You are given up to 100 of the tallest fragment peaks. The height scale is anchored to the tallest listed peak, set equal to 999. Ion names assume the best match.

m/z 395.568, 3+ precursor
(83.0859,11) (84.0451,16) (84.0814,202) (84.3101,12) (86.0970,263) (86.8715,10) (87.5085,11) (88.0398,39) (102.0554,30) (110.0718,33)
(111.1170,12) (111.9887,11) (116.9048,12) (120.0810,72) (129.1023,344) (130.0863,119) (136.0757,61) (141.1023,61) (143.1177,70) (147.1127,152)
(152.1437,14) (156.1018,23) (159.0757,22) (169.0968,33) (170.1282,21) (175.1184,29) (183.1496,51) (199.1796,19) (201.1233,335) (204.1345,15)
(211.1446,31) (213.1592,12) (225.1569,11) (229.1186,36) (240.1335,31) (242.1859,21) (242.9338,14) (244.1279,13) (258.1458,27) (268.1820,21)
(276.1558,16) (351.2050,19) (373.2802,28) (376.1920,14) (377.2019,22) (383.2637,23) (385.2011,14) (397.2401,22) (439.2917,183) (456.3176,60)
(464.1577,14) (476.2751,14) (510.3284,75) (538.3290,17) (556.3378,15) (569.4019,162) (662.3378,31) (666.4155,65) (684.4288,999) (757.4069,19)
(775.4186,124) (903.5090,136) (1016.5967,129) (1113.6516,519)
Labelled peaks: 147.1127 (y1+); 276.1558 (y2+); 377.2019 (y3+); 476.2751 (y4+); 662.3378 (y5+); 775.4186 (y6+); 903.5090 (y7+); 1016.5967 (y8+); 1113.6516 (y9+); 169.0968 (b2+); 129.1023 (y1-H2O+); 130.0863 (y1-NH3+); 258.1458 (y2-H2O+); 757.4069 (y6-H2O+); 141.1023 (a2+); 84.0451 (Imm-E-H2O); 84.0814 (Imm-K-NH3); 86.0970 (Imm-L/I); 102.0554 (Imm-E)
Possible identities: {"APLKIE[+57.0215]VTEK": 0.90}
Modifications: carbamidomethylation on E6
Molecular formula: C53H93N13O17
Intensity explained: 45%
Precursor neutral mass: 1183.682 Da
Order not fixed by the main ion series: none

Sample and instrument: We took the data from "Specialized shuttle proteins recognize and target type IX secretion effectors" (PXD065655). Origin (species): Flavobacterium johnsoniae. Recorded for this sample: strain: CJ1827 (streptomycin-resistant derivative of ATCC 17061); material: cell lysate; medium: Casitone Yeast Extract (CYE); extract: anti-GFP co-immunoprecipitation after DSSO cross-linking. Digestion was done with trypsin. Source instrument: Q Exactive Plus. Fragment peaks have been charge-reduced to 1+ wherever their charge could be determined.